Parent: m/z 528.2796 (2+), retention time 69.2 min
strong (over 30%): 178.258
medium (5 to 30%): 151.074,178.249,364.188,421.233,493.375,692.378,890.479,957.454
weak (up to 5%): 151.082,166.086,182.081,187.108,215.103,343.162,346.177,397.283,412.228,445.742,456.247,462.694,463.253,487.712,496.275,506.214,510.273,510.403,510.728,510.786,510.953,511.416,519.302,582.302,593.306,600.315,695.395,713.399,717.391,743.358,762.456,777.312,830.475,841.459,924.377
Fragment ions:
  166.086 y1
  364.188 y3
  463.253 y4
  600.315 y5
  713.399 y6
  841.459 y7
  421.233 y7^2+
  215.103 b2
  343.162 b3
  456.247 b4
  593.306 b5
  692.378 b6
  890.479 b8
  445.742 b8^2+
  346.177 y3-H2O
  582.302 y5-H2O
  695.395 y6-H2O
  412.228 y7-H2O^2+
  187.108 a2
Sequence: DVQIHVPTF
Certainty: confident
Elemental formula: C49H74N12O14; Precursor mass error: -0.1 ppm; Bond coverage: 6 of 8; Protein: Interferon-inducible double-stranded RNA-dependent protein kinase activator A (PRKRA, O75569); Protein positions: 58-66; Measured neutral mass: 1054.545 Da; Order not shown by the fragments: D1-V2, P7-T8

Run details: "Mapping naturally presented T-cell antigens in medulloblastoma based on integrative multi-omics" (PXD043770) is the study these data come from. Organism of origin: Homo sapiens. Experimental condition: material: brain tumor tissue; clinical group: medulloblastoma; extract: HLA class I immunoprecipitation (W6/32). Digestion enzyme: none used. Spectra were acquired by CID fragmentation; the instrument was Orbitrap Fusion Lumos.